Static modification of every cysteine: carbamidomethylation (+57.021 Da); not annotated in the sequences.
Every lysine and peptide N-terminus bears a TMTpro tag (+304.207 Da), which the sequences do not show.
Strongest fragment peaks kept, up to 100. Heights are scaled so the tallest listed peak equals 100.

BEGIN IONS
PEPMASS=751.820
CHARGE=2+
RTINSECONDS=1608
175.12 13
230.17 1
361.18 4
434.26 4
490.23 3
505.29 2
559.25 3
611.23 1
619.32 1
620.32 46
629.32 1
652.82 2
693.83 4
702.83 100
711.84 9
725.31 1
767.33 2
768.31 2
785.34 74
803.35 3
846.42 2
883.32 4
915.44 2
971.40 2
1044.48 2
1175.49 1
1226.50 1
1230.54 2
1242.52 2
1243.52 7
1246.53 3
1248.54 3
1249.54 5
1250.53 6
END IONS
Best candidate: EADPES[Phospho]EADR, 99%
Share of listed intensity explained: 82%; Bonds covered: 7 of 9; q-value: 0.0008; Species: Homo sapiens
Marked peaks:
y1	175.12
y3	361.18
y4	490.23
y7	883.32
b1	434.26
b2	505.29
b3	620.32
b5	846.42
y5-H3PO4	559.25
y7-H3PO4	785.34
y9-H3PO4	971.40
b6-H3PO4	915.44
b7-H3PO4	1044.48
b9-H3PO4	1230.54
p-H3PO4^2	702.83

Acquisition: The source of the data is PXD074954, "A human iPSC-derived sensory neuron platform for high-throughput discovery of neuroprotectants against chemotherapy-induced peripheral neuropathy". Source species: Homo sapiens. The sample: run type: fraction series; extract: Fe-NTA phosphopeptide enrichment; fraction: 5. Proteins were proteolysed with trypsin. The fragmentation method was HCD, and the measurements were made on Orbitrap Ascend.